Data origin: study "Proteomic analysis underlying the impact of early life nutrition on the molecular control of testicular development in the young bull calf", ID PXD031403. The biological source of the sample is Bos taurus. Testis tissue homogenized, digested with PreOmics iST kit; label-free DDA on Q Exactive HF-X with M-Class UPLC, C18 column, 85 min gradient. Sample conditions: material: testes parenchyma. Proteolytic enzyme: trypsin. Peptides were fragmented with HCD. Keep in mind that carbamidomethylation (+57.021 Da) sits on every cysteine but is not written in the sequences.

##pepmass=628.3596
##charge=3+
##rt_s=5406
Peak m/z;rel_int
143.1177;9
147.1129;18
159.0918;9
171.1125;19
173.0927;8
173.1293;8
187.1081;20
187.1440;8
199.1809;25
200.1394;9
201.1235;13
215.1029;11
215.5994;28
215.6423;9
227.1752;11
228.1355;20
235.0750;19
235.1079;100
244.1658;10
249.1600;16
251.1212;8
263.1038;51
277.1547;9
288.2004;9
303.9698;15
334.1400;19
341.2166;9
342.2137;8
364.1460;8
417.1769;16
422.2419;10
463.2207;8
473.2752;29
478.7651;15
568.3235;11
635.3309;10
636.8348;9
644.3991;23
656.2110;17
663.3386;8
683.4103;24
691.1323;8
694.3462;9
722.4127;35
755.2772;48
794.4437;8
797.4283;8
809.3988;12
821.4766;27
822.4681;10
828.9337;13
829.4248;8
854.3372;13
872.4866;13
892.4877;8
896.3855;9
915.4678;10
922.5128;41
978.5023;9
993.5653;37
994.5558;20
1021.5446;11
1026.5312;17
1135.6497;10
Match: ISTYGLLPGGIQPLPQTK
Match confidence: 0.90
Modified residues: none; Precursor mass error: +0.3 ppm; Intensity explained: 15%; Cleavages seen: 6 of 17; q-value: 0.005; Source protein: CD2 associated protein (CD2AP, A0A3Q1ME19); Position in protein: 214-231; Residues whose order the peaks leave open: I1-S2, T3-L6, P8-Q12, P13-L14, P15-T17
Peaks accounted for:
- y(1) +K, 147.1129
- y(4) +PQT, 473.2752
- y(6) +PL, 683.4103
- y(6)^2, 342.2137
- y(11), 1135.6497
- y(11)^2, 568.3235
- b(2) +IS, 201.1235
- b(6), 635.3309
- y(4)-H2O^2, 228.1355
- y(7)-NH3, 794.4437
- a(2), 173.1293
Looks chimeric with: DFATVYVEAIK, charge 2, m/z 628.33; its peaks: b(2) 263.1038, b(3) 334.1400, y(6) 722.4127, y(7) 821.4766, y(9) 993.5653